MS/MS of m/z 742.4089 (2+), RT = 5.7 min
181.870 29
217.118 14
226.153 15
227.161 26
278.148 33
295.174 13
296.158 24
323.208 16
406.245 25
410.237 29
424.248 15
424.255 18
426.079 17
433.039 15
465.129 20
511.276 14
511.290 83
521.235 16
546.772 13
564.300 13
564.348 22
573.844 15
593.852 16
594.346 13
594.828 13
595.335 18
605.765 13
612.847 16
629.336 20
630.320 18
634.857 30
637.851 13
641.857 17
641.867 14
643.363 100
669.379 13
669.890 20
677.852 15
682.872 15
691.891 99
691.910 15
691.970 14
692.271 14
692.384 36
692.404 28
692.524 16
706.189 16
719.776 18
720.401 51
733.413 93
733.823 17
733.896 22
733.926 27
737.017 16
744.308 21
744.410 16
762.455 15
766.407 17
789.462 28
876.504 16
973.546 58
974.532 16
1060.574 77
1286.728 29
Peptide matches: {"TPPKSPSASKSRLQ": "90%"}
Mods: none
Precursor mass error: -8.2 ppm
Explained intensity: 52%
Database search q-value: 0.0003
Source protein: Microtubule-associated protein tau (Mapt, P10637)
Taxon: Mus musculus
Order taken from the database: S9-R12
Ion assignments:
  789.462 y7
  876.504 y8
  973.546 y9
  1060.574 y10
  594.828 y11++
  643.363 y12++
  691.891 y13++
  296.158 b3
  424.255 b4
  511.290 b5
  766.407 b8
  612.847 b12++
  669.379 b13++
  634.857 y12-NH3++
  278.148 b3-H2O
  406.245 b4-H2O
  733.413 parent-H2O++
  733.896 parent-NH3++
  226.153 int. PK
  323.208 int. PPK
  410.237 int. PPKS
  595.335 y11++ iso1

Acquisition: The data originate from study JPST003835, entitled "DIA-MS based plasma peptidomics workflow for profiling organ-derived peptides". The sample analysed here came from Mus musculus. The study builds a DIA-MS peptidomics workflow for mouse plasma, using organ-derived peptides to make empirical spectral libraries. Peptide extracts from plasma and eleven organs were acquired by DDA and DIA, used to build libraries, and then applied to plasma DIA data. Conditions of this sample: material: kidney; extract: endogenous peptide extract. Digestion: none; peptides measured without protease treatment. Measured on timsTOF HT.